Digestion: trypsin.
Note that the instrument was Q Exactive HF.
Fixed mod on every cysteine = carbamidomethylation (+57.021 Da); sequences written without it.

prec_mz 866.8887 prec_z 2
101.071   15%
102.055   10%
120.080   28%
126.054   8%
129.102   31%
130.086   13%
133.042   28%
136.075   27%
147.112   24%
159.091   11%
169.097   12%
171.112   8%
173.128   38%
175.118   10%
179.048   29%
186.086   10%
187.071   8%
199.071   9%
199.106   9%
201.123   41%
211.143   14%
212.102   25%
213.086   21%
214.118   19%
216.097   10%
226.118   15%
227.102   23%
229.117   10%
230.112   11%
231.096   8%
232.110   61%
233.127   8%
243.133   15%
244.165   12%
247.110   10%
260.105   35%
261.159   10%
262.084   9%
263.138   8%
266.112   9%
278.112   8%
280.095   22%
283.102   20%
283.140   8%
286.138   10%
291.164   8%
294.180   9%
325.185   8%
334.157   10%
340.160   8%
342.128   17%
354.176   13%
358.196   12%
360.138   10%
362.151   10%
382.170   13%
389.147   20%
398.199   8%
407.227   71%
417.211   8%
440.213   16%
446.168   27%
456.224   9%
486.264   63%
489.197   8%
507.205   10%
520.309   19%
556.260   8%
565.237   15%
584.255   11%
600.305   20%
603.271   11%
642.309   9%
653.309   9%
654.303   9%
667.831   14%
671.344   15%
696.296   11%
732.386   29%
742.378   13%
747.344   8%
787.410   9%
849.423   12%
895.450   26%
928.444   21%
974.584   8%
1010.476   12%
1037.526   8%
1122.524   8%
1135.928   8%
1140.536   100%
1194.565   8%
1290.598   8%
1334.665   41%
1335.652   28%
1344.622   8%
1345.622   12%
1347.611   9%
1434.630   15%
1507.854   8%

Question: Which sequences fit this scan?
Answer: CVEGFPDWAANPGNAK
Confidence: very strong, 99%
Lower-ranked matches: none close

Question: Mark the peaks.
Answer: 147.11 -> y1, 486.26 -> y5, 600.31 -> y6, 671.34 -> y7, 742.38 -> y8, 1140.54 -> y11, 1344.62 -> y13, 260.11 -> b2, 389.15 -> b3, 446.17 -> b4, 129.10 -> y1-H2O, 130.09 -> y1-NH3, 201.12 -> y2-NH3, 456.22 -> y9-NH3 2+, 1122.52 -> y11-H2O, 133.04 -> a1, 232.11 -> a2, 283.14 -> int. ANP, 286.14 -> int. VEG, 340.16 -> int. ANPG, 354.18 -> int. AANP, 102.06 -> immonium E, 120.08 -> immonium F, 159.09 -> immonium W, 1345.62 -> y13 13C

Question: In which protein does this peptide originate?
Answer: Endoglycoceramidase-like (LOC116296702, A0A6P8HZA8, Actinia tenebrosa), residues 118 to 133 (shared; other genes: 1).

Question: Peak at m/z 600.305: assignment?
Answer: The peak at m/z 600.305 belongs to y6, i.e. the last 6 residues (NPGNAK), charge 1+.

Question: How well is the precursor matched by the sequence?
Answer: Computed m/z 866.8910, giving -2.7 ppm error.

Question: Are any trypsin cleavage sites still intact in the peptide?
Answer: Count: 0.